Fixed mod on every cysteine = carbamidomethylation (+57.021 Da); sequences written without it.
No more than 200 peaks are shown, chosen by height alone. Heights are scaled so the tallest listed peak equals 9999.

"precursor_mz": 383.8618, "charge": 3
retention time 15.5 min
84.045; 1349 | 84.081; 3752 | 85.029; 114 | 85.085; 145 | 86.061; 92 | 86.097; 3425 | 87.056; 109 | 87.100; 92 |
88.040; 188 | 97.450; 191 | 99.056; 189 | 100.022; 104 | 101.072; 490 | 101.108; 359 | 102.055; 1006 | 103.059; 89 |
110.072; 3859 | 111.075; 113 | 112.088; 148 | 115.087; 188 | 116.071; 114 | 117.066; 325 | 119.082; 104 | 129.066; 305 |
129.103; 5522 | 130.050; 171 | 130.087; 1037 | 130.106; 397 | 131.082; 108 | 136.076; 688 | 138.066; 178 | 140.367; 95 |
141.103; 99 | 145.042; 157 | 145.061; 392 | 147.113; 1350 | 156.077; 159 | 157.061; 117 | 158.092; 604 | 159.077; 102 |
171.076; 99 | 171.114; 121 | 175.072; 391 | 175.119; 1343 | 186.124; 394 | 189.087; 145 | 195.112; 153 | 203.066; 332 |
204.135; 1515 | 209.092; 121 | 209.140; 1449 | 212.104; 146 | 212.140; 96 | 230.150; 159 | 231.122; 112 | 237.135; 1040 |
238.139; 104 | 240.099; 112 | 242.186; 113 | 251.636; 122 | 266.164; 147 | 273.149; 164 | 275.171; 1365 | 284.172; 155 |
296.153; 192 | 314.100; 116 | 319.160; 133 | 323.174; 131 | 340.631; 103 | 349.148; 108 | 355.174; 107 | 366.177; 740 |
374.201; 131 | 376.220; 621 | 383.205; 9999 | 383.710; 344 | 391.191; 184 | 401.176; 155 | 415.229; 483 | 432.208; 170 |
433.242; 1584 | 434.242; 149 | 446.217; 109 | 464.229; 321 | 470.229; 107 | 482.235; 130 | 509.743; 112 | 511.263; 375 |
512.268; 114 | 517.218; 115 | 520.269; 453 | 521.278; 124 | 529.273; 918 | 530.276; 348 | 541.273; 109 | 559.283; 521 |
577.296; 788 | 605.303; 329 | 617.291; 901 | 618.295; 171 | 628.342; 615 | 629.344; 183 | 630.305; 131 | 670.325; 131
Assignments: 129.103 -> y1-H2O; 84.081 -> immonium K-NH3; 86.097 -> immonium L/I; 433.242 -> y5; 204.135 -> y2; 275.171 -> y3; 147.113 -> y1; 84.045 -> immonium E-H2O; 130.087 -> y1-NH3; 102.055 -> immonium E; 577.296 -> y7; 376.220 -> y4; 559.283 -> y7-H2O; 415.229 -> y5-H2O; 520.269 -> y6; 130.106 -> y1-H2O 13C; 186.124 -> y2-H2O; 101.108 -> immonium K; 88.040 -> immonium D; 434.242 -> y5 13C; 85.085 -> immonium K-NH3 13C; 630.305 -> b6; 251.636 -> y6-H2O^2; 242.186 -> b2; 509.743 -> y11-H2O^2; 87.100 -> immonium L/I 13C; 103.059 -> immonium E 13C
Proposed sequence: LKDSEGSGTAGK
Assignment confidence: 0.99
Modifications: none | Formula: C46H80N14O20 | Theoretical neutral mass: 1148.5673 Da | Mass error: -3.3 ppm | Matched intensity: 45% | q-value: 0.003 | Residues whose order the peaks leave open: L1-K2, D3-E5

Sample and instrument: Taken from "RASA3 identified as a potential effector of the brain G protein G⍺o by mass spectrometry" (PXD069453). Sampled organism(s): Mus musculus. Sample details: material: whole brain lysate immunoprecipitate; treatment: anti-Gαo IP, GTPγS; dose: 100 µM nucleotide; extract: gel plug in-gel tryptic digest. Protease for the digest: trypsin. The instrument was Q Exactive Plus.